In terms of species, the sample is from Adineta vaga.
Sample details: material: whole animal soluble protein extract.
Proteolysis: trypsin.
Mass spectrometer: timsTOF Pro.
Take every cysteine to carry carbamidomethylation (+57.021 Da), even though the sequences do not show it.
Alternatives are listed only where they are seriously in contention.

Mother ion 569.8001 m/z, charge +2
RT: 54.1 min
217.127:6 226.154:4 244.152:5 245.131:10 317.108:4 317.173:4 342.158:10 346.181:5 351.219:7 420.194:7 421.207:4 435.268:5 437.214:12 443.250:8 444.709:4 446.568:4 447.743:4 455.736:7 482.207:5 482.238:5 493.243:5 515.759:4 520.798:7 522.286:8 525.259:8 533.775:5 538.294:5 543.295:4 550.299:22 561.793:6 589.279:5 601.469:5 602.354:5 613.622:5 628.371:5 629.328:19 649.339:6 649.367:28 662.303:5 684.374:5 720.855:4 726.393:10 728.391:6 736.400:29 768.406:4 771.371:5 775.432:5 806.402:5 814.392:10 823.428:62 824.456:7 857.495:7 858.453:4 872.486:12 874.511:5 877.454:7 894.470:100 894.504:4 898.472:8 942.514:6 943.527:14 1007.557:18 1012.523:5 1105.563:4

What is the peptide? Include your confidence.
MLASSVIFDR
Probability correct: 99%

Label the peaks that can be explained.
894.470 y8 | 823.428 y7 | 736.400 y6 | 649.367 y5 | 550.299 y4 | 1007.557 y9 | 437.214 y3 | 245.131 b2 | 806.402 y7-NH3 | 684.374 b7-H2O | 447.743 y8++

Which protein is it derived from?
MMS19 nucleotide excision repair protein (XAT740_LOCUS18278, A0A814P2A7, Adineta ricciae), residues 510 to 519; the same sequence is also encoded elsewhere (other genes: 2).

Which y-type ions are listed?
y3, y4, y5, y6, y7, y8 and y9.

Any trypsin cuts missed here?
None present.